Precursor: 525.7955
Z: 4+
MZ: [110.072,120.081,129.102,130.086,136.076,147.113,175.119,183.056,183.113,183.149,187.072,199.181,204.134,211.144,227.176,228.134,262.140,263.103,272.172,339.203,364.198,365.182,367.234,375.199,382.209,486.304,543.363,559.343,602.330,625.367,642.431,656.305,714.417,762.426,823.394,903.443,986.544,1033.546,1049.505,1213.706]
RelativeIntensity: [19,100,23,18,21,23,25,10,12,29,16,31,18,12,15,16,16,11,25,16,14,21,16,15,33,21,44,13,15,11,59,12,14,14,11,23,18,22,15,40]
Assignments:
110.072  immonium H
120.081  immonium F
129.102  y1-H2O
130.086  y1-NH3
147.113  y1
228.134  b2
262.140  y2
339.203  PIQ internal
375.199  b3
602.330  b5
625.367  y5
762.426  y6
1213.706  y10
Sequences that fit:
#1 QVFLNVGEPIQIHHLLDK 98%
Modified residues: none | Formula: C97H154N26O26 | Theoretical neutral mass: 2099.1528 Da | Precursor error: +0.1 ppm | Explained intensity: 37% | Bonds covered: 8 of 17 | Neutral mass: 2099.153 Da | Residues the ladder does not order: Q1-V2, L4-N5, V6-E8, P9-I12, H14-L16

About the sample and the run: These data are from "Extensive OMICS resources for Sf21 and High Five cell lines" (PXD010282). Organisms in this study: Spodoptera frugiperda and Trichoplusia ni. The sample: strain: Sf21; material: cells; extract: tryptic peptides, high pH reversed-phase prefractionated; method: MaxQuant Andromeda peak list, HCD FTMS. The sample was digested using trypsin. Processing: isotope clusters collapsed and converted to charge 1; other peaks left as measured.